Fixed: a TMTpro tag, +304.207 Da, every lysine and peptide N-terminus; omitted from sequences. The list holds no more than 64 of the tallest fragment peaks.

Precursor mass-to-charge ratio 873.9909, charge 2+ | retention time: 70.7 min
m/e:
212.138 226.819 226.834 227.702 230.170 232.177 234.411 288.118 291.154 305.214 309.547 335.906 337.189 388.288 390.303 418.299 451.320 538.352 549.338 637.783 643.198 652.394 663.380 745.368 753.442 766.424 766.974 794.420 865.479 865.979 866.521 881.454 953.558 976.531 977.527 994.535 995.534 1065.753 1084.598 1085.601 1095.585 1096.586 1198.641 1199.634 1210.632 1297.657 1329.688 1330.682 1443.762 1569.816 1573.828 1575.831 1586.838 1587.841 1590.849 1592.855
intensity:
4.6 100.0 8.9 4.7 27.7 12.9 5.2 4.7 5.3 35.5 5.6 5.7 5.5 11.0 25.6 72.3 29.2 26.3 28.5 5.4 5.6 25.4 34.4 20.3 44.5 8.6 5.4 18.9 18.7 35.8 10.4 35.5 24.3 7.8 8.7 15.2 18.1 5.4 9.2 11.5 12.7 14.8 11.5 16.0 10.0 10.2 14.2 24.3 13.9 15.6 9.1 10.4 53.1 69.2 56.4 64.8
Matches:
#1 LMNMSITNSK - confident, 99%
Mods: only the fixed ones | Molecular formula: C62[13C]14H133N15[15N]4O22S2 | Explained intensity: 51% | Cleavages seen: 9 of 9 | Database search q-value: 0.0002 | Source protein: Cell wall surface anchor family protein (Bd2872, Q6MJA9) | Location: 312-321 | Order taken from the database: none
Fragment annotation: b1 at 418.299 | y4 at 753.442 | parent-NH3²⁺+i at 865.979 | b5 at 881.454 | whole tag at 305.214 | b3 at 663.380 | y1 at 451.320 | b2 at 549.338 | y2 at 538.352 | a1 at 390.303 | y3 at 652.394 | y6 at 953.558 | b4 at 794.420 | parent-NH3²⁺ at 865.479 | b6+i at 995.534 | y8+i at 1199.634 | b6 at 994.535 | b7+i at 1096.586 | y9 at 1329.688 | b7 at 1095.585 | y8 at 1198.641 | y7+i at 1085.601 | y5 at 866.521 | y7 at 1084.598 | b6-H2O+i at 977.527 | a4 at 766.424 | b6-H2O at 976.531

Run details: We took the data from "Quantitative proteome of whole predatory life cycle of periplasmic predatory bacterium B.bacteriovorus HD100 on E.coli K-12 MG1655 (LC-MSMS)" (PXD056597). In terms of species, the sample is from Bdellovibrio bacteriovorus HD100. Enzymatic digestion was performed using trypsin. Measurements were performed with Orbitrap Fusion Lumos as the instrument.